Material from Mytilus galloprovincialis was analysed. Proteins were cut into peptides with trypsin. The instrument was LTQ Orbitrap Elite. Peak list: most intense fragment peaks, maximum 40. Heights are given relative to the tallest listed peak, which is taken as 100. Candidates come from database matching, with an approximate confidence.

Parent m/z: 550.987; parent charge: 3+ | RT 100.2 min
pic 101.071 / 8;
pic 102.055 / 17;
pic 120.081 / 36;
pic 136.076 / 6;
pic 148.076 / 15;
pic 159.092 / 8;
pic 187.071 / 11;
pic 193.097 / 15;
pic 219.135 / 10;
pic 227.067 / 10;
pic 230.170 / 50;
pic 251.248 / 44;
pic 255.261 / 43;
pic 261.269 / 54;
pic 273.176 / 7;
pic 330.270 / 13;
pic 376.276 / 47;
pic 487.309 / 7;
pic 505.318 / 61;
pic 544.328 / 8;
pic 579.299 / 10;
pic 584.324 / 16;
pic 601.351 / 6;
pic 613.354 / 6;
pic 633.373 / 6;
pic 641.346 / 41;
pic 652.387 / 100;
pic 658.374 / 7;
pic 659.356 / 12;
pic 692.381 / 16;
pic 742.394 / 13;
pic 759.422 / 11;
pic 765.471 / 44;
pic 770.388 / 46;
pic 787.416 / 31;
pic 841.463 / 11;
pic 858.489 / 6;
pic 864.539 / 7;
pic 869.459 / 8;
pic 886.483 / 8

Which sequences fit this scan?
- QDK[TMT6plex]GEVLFEK[TMT6plex] (0.99)

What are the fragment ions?
a1 (101.071), imm(E) (102.055), imm(F) (120.081), int. GE (187.071), b2-NH3 (227.067), whole tag (230.170), y1 (376.276), y2-H2O (487.309), y2 (505.318), int. K[TMT6plex]GE (544.328), b3-NH3 (584.324), b3 (601.351), b4-NH3 (641.346), y3 (652.387), b4 (658.374), int. DK[TMT6plex]GE (659.356), a5 (759.422), y4 (765.471), b5-NH3 (770.388), b5 (787.416), a6 (858.489), y5 (864.539), b6-NH3 (869.459), b6 (886.483)